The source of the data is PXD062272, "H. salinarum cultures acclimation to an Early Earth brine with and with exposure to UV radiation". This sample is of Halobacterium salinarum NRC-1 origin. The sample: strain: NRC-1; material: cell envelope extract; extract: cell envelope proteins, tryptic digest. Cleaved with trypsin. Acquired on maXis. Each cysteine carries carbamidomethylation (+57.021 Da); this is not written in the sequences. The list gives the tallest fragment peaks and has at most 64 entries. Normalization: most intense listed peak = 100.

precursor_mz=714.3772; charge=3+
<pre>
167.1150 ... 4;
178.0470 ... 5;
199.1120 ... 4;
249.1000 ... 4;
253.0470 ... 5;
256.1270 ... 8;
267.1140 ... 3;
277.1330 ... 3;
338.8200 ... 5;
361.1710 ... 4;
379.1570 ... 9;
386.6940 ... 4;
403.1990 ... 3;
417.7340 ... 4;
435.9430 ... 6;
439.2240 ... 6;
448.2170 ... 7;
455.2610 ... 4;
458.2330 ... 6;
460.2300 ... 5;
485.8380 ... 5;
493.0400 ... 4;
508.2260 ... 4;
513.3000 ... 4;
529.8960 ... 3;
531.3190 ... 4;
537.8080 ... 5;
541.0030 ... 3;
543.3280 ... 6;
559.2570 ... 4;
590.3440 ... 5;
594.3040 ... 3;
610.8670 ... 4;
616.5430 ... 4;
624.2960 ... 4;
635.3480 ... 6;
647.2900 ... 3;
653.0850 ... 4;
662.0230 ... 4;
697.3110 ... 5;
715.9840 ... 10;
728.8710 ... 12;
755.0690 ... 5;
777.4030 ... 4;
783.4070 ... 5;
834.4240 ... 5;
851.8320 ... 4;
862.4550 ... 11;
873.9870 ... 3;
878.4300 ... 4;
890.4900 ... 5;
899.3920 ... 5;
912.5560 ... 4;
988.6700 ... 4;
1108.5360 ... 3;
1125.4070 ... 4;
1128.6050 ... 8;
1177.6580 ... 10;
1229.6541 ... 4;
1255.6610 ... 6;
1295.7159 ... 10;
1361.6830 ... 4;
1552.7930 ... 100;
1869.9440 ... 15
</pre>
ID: SALFGLPPETTHEITTSALR
Chance of being right: 0.90
Modifications: none | Explained intensity: 33% | Bonds covered: 5 of 19 | Source protein: Dihydroorotate dehydrogenase (quinone) (pyrD, Q9HMK2) | Residues whose order the peaks leave open: S1-L3, F4-L6, P7-E9, T11-H12, E13-R20
Fragment ions:
<pre>
167.1150 ... 4 = ?;
178.0470 ... 5 = ?;
199.1120 ... 4 = ?;
249.1000 ... 4 = ?;
253.0470 ... 5 = ?;
256.1270 ... 8 = ?;
267.1140 ... 3 = ?;
277.1330 ... 3 = ?;
338.8200 ... 5 = ?;
361.1710 ... 4 = TTSA internal;
379.1570 ... 9 = ?;
386.6940 ... 4 = ?;
403.1990 ... 3 = ?;
417.7340 ... 4 = ?;
435.9430 ... 6 = ?;
439.2240 ... 6 = ?;
448.2170 ... 7 = ?;
455.2610 ... 4 = ?;
458.2330 ... 6 = b5-H2O;
460.2300 ... 5 = ?;
485.8380 ... 5 = ?;
493.0400 ... 4 = ?;
508.2260 ... 4 = ?;
513.3000 ... 4 = ?;
529.8960 ... 3 = ?;
531.3190 ... 4 = ?;
537.8080 ... 5 = ?;
541.0030 ... 3 = ?;
543.3280 ... 6 = ?;
559.2570 ... 4 = ?;
590.3440 ... 5 = ?;
594.3040 ... 3 = ?;
610.8670 ... 4 = ?;
616.5430 ... 4 = ?;
624.2960 ... 4 = ?;
635.3480 ... 6 = ?;
647.2900 ... 3 = ?;
653.0850 ... 4 = ?;
662.0230 ... 4 = ?;
697.3110 ... 5 = ?;
715.9840 ... 10 = ?;
728.8710 ... 12 = ?;
755.0690 ... 5 = ?;
777.4030 ... 4 = ?;
783.4070 ... 5 = ?;
834.4240 ... 5 = ?;
851.8320 ... 4 = ?;
862.4550 ... 11 = ?;
873.9870 ... 3 = ?;
878.4300 ... 4 = ?;
890.4900 ... 5 = y8;
899.3920 ... 5 = ?;
912.5560 ... 4 = ?;
988.6700 ... 4 = ?;
1108.5360 ... 3 = ?;
1125.4070 ... 4 = ?;
1128.6050 ... 8 = y10;
1177.6580 ... 10 = ?;
1229.6541 ... 4 = y11;
1255.6610 ... 6 = ?;
1295.7159 ... 10 = ?;
1361.6830 ... 4 = ?;
1552.7930 ... 100 = y14;
1869.9440 ... 15 = y17
</pre>